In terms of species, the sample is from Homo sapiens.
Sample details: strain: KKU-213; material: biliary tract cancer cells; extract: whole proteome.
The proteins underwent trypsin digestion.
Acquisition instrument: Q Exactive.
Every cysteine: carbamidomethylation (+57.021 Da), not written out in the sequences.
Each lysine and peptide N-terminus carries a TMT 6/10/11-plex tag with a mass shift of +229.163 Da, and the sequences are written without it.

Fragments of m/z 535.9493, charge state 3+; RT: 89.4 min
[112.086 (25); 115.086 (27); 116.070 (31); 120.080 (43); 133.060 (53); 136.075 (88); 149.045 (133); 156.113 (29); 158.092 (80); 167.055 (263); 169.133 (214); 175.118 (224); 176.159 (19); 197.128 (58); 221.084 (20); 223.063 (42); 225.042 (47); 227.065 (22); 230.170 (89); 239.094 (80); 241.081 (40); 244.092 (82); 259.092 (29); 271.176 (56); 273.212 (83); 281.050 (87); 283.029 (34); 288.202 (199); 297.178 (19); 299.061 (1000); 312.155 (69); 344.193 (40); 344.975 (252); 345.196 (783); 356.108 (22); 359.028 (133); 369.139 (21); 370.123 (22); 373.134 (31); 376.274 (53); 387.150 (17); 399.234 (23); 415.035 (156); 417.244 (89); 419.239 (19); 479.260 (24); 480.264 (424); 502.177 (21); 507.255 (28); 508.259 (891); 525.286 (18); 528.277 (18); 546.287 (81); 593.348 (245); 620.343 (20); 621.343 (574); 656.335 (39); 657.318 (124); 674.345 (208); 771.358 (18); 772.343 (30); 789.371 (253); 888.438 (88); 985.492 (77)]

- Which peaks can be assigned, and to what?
  175.118 (y1) | 288.202 (y2) | 417.244 (y3) | 546.287 (y4) | 674.345 (y5) | 789.371 (y6) | 888.438 (y7) | 985.492 (y8) | 345.196 (b1) | 508.259 (b2) | 621.343 (b3) | 158.092 (y1-NH3) | 271.176 (y2-NH3) | 399.234 (y3-H2O) | 528.277 (y4-H2O) | 656.335 (y5-H2O) | 657.318 (y5-NH3) | 771.358 (y6-H2O) | 772.343 (y6-NH3) | 480.264 (a2) | 593.348 (a3) | 169.133 (internal PV-CO) | 197.128 (internal PV) | 241.081 (internal EE-H2O) | 244.092 (internal DQ) | 259.092 (internal EE) | 312.155 (internal PVD) | 369.139 (internal QEE-H2O) | 373.134 (internal DQE) | 387.150 (internal QEE) | 502.177 (internal DQEE) | 112.086 (R-NH3 immonium) | 136.075 (Y immonium) | 230.170 (tag ion)

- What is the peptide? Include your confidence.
  DYIPVDQEELR, probability 99%